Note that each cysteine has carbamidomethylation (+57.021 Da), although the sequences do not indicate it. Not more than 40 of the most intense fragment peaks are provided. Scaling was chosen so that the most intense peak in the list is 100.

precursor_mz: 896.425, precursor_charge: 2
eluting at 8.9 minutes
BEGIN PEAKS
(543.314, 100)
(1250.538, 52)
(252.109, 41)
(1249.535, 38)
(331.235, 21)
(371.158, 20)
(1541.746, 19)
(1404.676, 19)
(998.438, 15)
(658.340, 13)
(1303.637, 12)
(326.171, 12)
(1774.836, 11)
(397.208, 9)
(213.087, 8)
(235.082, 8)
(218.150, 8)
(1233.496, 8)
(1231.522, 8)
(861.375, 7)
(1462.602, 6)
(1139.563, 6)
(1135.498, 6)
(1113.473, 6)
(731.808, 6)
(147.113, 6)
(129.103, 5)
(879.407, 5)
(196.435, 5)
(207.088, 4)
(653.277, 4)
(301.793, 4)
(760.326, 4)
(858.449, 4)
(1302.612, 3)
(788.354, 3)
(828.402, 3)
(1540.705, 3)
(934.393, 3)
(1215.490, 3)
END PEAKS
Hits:
1. HNHTYGSHTVDPDLAK (0.99)
PTMs: none
Formula: C77H114N24O26
Matched intensity: 71%
Protein: Alpha-1,4 glucan phosphorylase (SMACR_09126, A0A8S8ZGG3)
Protein's organism: Sordaria macrospora
Observed mass: 1790.835 Da
Order not fixed by the main ion series: H1-N2, H3-Y5, G6-H8, T9-V10, P12-D13
Explained peaks:
BEGIN PEAKS
(543.314, 100) [y5]
(1250.538, 52) [b11 isotope]
(252.109, 41) [b2]
(1249.535, 38) [b11]
(331.235, 21) [y3]
(371.158, 20) [b3-H2O]
(1541.746, 19) [?]
(1404.676, 19) [?]
(998.438, 15) [?]
(658.340, 13) [y6]
(1303.637, 12) [?]
(326.171, 12) [internal PDL]
(1774.836, 11) [?]
(397.208, 9) [internal PDLA]
(213.087, 8) [internal DP]
(235.082, 8) [b2-NH3]
(218.150, 8) [y2]
(1233.496, 8) [?]
(1231.522, 8) [b11-H2O]
(861.375, 7) [?]
(1462.602, 6) [?]
(1139.563, 6) [y11]
(1135.498, 6) [?]
(1113.473, 6) [?]
(731.808, 6) [?]
(147.113, 6) [y1]
(129.103, 5) [y1-H2O]
(879.407, 5) [?]
(196.435, 5) [?]
(207.088, 4) [?]
(653.277, 4) [b5]
(301.793, 4) [?]
(760.326, 4) [?]
(858.449, 4) [y8]
(1302.612, 3) [?]
(788.354, 3) [?]
(828.402, 3) [?]
(1540.705, 3) [?]
(934.393, 3) [b8]
(1215.490, 3) [?]
END PEAKS

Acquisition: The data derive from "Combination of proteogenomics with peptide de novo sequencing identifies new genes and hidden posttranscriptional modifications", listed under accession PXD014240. Sample: Sordaria macrospora. Protease for the digest: trypsin.